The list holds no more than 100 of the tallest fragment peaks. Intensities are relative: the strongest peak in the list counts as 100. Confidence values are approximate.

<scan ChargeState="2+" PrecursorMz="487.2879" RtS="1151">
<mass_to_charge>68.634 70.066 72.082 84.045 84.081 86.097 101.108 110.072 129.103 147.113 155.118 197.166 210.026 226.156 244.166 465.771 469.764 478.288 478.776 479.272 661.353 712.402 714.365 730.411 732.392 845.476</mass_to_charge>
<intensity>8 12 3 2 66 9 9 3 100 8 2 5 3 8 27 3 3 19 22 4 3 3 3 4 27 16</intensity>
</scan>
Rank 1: KLASSAATPK
Estimated confidence: 0.99
Alternatives: none in contention
Monoisotopic mass: 972.5604 Da
Precursor mass error: +0.9 ppm
Cleavages seen: 5 of 9
Residues whose order the peaks leave open: S4-T8
Fragment matches:
70.066 → imm. P
84.081 → imm. K-NH3
86.097 → imm. L/I
101.108 → a1
129.103 → y1-H2O
147.113 → y1
226.156 → y2-H2O
244.166 → y2
478.288 → precursor-H2O++
478.776 → precursor-NH3++
661.353 → y7
712.402 → b8-H2O
730.411 → b8
732.392 → y8
845.476 → y9

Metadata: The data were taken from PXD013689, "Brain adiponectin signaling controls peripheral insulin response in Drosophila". Sample: Drosophila melanogaster. Digestion: trypsin. Data were collected on Q Exactive.